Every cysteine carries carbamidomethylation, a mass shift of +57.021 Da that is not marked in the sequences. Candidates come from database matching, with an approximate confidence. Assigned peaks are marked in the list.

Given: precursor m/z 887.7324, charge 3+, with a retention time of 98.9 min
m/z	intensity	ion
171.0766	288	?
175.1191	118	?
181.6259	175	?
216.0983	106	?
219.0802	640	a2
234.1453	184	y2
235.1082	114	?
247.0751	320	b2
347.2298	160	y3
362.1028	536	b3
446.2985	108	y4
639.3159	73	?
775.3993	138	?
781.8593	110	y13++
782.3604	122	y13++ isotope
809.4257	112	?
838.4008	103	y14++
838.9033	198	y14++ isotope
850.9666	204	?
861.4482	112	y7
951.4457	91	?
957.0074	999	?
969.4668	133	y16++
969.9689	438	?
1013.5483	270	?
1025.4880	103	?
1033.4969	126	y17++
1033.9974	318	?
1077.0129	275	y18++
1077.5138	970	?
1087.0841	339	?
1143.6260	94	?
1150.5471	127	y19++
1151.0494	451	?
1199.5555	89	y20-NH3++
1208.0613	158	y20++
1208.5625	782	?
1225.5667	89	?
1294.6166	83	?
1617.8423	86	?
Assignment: DMDFSQYVIRGDDEEWNDVLSK - 99%
PTMs: none
Intensity explained: 35%
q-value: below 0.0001
Measured neutral mass: 2660.175 Da
Order not shown by the fragments: D1-M2, Y7-V8, R10-E15, W16-D18, S21-K22

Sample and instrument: The biological source of the sample is Cricetulus griseus. Sample details: strain: CHO-K1GS (non-antibody producing); material: cell pellet; medium: CD FortiCHO with 4 mM L-glutamine; treatment: cycloheximide before harvest; dose: 100 µg/ml for 5 min; time: 96 h (exponential phase). The peptides come from proteins digested with trypsin. The fragmentation method was HCD, and the measurements were made on Orbitrap Eclipse.